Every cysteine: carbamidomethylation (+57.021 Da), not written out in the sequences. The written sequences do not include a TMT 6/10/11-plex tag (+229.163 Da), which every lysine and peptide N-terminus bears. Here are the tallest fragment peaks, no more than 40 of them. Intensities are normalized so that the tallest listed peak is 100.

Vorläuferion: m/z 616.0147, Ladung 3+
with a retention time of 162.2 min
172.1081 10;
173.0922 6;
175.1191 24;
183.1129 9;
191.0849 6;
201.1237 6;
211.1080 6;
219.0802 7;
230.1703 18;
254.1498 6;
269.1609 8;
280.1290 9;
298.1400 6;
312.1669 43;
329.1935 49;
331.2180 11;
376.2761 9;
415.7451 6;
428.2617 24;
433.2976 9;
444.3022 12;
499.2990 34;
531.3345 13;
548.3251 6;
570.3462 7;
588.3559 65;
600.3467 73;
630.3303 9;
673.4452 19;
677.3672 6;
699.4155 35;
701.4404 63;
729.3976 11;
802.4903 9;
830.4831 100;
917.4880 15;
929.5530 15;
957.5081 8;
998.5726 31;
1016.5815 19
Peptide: TLSGLEVSMVTAVPGR (99%)
PTMs: only the fixed ones
Molecular formula: C77[13C]4H141N20[15N]O25S
Error: -0.5 ppm
Cleavages seen: 14 of 15
Organism: Homo sapiens
Precursor neutral mass: 1845.022 Da
Order not shown by the fragments: P14-G15
Interpreted peaks: 830.4831 -> b6; 600.3467 -> y6; 588.3559 -> b4; 701.4404 -> b5; 329.1935 -> y3; 312.1669 -> y3-NH3; 699.4155 -> y7; 499.2990 -> y5; 998.5726 -> b8-H2O; 428.2617 -> y4; 175.1191 -> y1; 1016.5815 -> b8; 673.4452 -> a5; 230.1703 -> tag ion; 917.4880 -> y9; 929.5530 -> b7; 531.3345 -> b3; 444.3022 -> b2; 331.2180 -> b1; 802.4903 -> a6; 183.1129 -> internal LS-H2O; 570.3462 -> b4-H2O; 219.0802 -> internal SM; 173.0922 -> internal TA; 201.1237 -> internal LS; 254.1498 -> internal VPG; 191.0849 -> internal SM-CO

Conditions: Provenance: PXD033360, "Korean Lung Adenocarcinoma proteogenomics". The sample was prepared from Homo sapiens. Experimental condition: material: lung tissue; clinical group: never-smoker lung adenocarcinoma without EGFR or ALK alteration; extract: tryptic peptides, high-pH reversed-phase fraction, global proteome; fraction: 9. Digestion protease: trypsin. Instrument: Q Exactive; fragmentation: HCD.